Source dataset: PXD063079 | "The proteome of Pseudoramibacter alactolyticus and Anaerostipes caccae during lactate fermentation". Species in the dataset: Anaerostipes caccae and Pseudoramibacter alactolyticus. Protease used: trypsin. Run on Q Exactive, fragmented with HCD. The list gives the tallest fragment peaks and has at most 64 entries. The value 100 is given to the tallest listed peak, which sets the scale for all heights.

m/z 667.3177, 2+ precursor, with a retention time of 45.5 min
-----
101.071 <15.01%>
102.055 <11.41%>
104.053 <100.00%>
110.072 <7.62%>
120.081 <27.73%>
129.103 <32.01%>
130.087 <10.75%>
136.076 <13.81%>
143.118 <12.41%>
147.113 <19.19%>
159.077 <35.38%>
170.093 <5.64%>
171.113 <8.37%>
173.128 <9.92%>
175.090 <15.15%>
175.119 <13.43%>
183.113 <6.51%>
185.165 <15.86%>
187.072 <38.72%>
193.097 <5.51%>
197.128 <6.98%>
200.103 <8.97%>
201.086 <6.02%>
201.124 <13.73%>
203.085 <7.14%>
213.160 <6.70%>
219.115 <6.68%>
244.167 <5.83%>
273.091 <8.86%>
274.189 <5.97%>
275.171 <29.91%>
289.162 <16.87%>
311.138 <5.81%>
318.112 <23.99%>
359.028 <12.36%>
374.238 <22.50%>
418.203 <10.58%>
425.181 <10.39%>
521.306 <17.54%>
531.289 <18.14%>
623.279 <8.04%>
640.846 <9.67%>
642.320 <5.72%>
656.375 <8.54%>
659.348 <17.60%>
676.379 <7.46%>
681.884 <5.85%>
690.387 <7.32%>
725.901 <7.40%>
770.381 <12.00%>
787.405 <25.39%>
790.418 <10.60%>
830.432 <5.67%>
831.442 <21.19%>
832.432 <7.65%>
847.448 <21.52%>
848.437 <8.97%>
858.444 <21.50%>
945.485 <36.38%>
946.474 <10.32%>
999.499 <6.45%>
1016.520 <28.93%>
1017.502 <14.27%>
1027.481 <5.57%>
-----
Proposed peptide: DAMANYFFVGAK
Confidence: 0.99
Mass error: +2.7 ppm | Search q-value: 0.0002 | Source protein: ABC transporter, solute-binding protein (ANACAC_00440, B0MA66) | Location: 230-241 | Protein's organism: Anaerostipes caccae | Order not shown by the fragments: D1-A2, Y6-F7, G10-A11
Fragment annotation: M immonium at 104.053, b2 at 187.072, y8 at 945.485, a2 at 159.077, y1-H2O at 129.103, y3 at 275.171, y9 at 1016.520, F immonium at 120.081, b3 at 318.112, y4 at 374.238, y7 at 831.442, y1 at 147.113, y5 at 521.306, internal AM-CO at 175.090, Y immonium at 136.076, y2-NH3 at 201.124, y1-NH3 at 130.087, internal NYF at 425.181, internal AM at 203.085, y9-NH3 at 999.499, internal YF at 311.138